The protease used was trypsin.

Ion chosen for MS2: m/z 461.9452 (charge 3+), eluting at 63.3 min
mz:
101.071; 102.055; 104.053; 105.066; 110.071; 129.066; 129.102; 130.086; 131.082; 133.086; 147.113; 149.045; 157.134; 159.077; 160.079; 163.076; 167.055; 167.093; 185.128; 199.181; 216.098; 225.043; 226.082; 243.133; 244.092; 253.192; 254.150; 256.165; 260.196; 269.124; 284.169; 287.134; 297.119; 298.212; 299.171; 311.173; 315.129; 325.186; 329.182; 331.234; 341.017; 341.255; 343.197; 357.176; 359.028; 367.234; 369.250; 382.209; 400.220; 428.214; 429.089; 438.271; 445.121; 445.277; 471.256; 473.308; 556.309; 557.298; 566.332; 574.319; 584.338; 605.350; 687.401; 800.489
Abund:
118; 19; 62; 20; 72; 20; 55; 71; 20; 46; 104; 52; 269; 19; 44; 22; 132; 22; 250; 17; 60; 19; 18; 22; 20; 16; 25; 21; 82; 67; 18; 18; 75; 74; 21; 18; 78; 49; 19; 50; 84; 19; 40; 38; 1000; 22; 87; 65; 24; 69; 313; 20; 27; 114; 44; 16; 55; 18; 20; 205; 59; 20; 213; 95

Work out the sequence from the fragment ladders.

Precursor at m/z 461.9452 and 3+, hence neutral mass 1382.814 Da.

y series | from C-terminus | start H2O + H+ (19.018):
y1 147.113: +128.095 = K
y2 260.196: +113.083 = L/I
y3 331.234: +71.038 = A
y4 445.277: +114.043 = N
y5 574.319: +129.042 = E
y6 687.401: +113.082 = L/I
y7 800.489: +113.088 = L/I
Between the last y ion and the whole peptide (MH+): 583.33 = unidentified residues

b-ion series, N-terminus onward, starting at 1.007 (a proton):
b2 185.128: +184.121 = a gap that fits A + L/I (order open)
b3 298.212: +113.084 = L/I
b4 369.250: +71.038 = A
b6 584.338: +215.088 = a gap that fits N + T, or Q + S (order open)

What the steps support is [184.121]LA[215.088]LLENALK; they leave the rest open. Read L as L or I.

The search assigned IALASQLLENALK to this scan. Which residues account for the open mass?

184.121 Da is IA, whose residues add up to 184.121.
215.088 Da is SQ, whose residues add up to 215.091.
Calculated mass 1382.813 Da; observed 1382.814 Da.

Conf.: 0.99
Peak assignments: 157.134 (a2), 185.128 (b2), 687.401 (y6), 574.319 (y5), 101.071 (immonium Q), 445.277 (y4), 147.113 (y1), 800.489 (y7), 369.250 (b4), 260.196 (y2), 315.129 (int(ENA)), 297.119 (int(ENA-H2O)), 298.212 (b3), 130.086 (y1-NH3), 428.214 (int(LENA)), 269.124 (int(ASQ-H2O)), 584.338 (b6), 129.102 (y1-H2O), 556.309 (y5-H2O), 331.234 (y3), 343.197 (int(ALAS)), 357.176 (int(LEN)), 400.220 (int(LASQ)), 299.171 (int(NAL)), 256.165 (int(ALA)), 566.332 (b6-H2O), 438.271 (b5-H2O), 329.182 (int(SQL)), 102.055 (immonium E), 341.255 (a4), 311.173 (int(SQL-H2O)), 287.134 (int(ASQ)), 557.298 (y5-NH3)